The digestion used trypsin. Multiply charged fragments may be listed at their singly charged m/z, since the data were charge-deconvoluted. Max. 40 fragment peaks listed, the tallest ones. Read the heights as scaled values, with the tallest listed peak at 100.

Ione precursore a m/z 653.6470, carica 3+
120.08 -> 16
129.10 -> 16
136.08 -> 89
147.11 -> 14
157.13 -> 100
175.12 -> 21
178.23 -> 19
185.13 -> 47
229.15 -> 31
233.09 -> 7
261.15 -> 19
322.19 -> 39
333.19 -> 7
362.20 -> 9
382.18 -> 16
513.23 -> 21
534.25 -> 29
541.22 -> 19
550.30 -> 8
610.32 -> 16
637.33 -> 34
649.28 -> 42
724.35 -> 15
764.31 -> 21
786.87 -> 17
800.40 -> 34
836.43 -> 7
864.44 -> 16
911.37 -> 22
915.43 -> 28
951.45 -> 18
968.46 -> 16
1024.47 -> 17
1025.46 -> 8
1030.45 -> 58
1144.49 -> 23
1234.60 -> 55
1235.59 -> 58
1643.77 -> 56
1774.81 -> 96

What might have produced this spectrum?
1. ALMASNHPIIFDN[Deamidated]GDTNK, confident, 99%

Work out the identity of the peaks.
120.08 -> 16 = Imm-F
129.10 -> 16 = y1-H2O
136.08 -> 89 = unknown
147.11 -> 14 = y1
157.13 -> 100 = a2
175.12 -> 21 = unknown
178.23 -> 19 = unknown
185.13 -> 47 = b2
229.15 -> 31 = unknown
233.09 -> 7 = unknown
261.15 -> 19 = y2
322.19 -> 39 = unknown
333.19 -> 7 = unknown
362.20 -> 9 = y3
382.18 -> 16 = unknown
513.23 -> 21 = unknown
534.25 -> 29 = y5
541.22 -> 19 = unknown
550.30 -> 8 = unknown
610.32 -> 16 = unknown
637.33 -> 34 = unknown
649.28 -> 42 = y6
724.35 -> 15 = unknown
764.31 -> 21 = y7
786.87 -> 17 = y14++
800.40 -> 34 = unknown
836.43 -> 7 = unknown
864.44 -> 16 = unknown
911.37 -> 22 = y8
915.43 -> 28 = unknown
951.45 -> 18 = unknown
968.46 -> 16 = unknown
1024.47 -> 17 = y9
1025.46 -> 8 = unknown
1030.45 -> 58 = unknown
1144.49 -> 23 = unknown
1234.60 -> 55 = y11
1235.59 -> 58 = unknown
1643.77 -> 56 = y15
1774.81 -> 96 = y16

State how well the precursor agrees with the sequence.
Against the calculated m/z of 653.6474, the error is -0.6 ppm.